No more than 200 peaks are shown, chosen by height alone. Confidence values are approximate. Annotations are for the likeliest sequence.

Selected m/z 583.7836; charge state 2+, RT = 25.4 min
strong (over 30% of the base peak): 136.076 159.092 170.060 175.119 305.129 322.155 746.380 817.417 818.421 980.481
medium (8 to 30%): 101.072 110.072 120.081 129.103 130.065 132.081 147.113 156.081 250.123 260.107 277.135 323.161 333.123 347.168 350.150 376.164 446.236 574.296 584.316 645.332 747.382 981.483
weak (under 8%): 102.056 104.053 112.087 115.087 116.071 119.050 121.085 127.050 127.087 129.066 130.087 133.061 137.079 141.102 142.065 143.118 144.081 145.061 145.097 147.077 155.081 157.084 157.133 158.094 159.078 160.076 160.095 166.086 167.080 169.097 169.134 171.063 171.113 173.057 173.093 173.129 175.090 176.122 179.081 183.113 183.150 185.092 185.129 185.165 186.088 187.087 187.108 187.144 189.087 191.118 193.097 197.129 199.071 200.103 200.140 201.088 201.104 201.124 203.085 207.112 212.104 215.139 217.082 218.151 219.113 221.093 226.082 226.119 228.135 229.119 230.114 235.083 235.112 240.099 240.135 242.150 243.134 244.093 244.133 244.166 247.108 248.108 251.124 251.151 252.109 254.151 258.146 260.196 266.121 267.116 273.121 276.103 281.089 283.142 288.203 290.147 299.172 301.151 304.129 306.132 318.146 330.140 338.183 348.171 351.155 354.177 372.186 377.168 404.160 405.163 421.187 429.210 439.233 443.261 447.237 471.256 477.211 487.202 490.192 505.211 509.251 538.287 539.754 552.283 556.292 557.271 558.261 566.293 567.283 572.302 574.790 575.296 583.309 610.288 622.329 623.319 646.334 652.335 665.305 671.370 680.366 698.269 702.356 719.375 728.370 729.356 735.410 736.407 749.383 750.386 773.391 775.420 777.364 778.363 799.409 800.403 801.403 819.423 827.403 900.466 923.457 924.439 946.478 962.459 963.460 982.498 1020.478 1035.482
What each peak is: y1 +R (175.119); y2 +D (290.147); y3 +G (347.168); y4 +V (446.236); y5 +Q (574.296); y6 +A (645.332); y7 +T (746.380); y8 +A (817.417); y9 +Y (980.481); b2 +WY (350.150); b3 +A (421.187); y1-NH3 (158.094); y2-NH3 (273.121); y3-NH3 (330.140); y4-NH3 (429.210); y5-NH3 (557.271); y7-H2O (728.370); y7-NH3 (729.356); y8-H2O (799.409); a2 (322.155); GD-CO internal (145.061); AT-CO internal (145.097); AT-H2O internal (155.081); GD internal (173.057); AT internal (173.093); AQ internal (200.103); QV-CO internal (200.140); QV internal (228.135); TAQ-H2O internal (283.142); AQV internal (299.172); TAQ internal (301.151); ATAQ internal (372.186); imm(Q) (101.072); imm(R-NH3) (112.087); imm(Y) (136.076); imm(W) (159.092); imm(Y) M+1 (137.079); imm(W) M+1 (160.095); y1 M+1 (176.122); a2 M+1 (323.161); y3 M+1 (348.171); b2 M+1 (351.155); y4 M+1 (447.237); y5 M+1 (575.296); y6 M+1 (646.334); y7 M+1 (747.382); y8 M+1 (818.421); y8 M+2 (819.423); y9 M+1 (981.483)
Possible peptides:
* WYATAQVGDR (confidence 99%)
Elemental formula: C52H75N15O16
Monoisotopic mass: 1165.5516 Da
Share of listed intensity explained: 52%
Bond coverage: 9 of 9
Measured neutral mass: 1165.553 Da

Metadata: The protease used was trypsin. These spectra were measured on Q Exactive.